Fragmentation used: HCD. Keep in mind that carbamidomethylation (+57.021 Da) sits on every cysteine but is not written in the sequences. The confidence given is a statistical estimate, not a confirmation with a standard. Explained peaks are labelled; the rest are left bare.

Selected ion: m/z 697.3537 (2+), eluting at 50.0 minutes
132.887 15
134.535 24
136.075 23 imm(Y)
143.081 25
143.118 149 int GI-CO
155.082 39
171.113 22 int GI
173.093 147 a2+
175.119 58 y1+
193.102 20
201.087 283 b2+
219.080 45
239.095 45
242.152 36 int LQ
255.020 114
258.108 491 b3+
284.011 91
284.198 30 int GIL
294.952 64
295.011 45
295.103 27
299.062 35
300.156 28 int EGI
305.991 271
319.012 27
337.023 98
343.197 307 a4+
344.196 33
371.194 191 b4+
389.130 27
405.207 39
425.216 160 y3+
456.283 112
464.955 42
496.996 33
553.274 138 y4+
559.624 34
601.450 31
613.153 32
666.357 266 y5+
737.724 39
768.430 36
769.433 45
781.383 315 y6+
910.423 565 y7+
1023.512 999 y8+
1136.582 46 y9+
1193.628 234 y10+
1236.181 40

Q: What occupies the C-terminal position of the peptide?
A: Arginine, i.e. R.

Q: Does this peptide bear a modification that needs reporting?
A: The answer is no.

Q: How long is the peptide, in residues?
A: 12 residues in total.

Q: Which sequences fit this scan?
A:
1. AEGILEDLQSYR	99%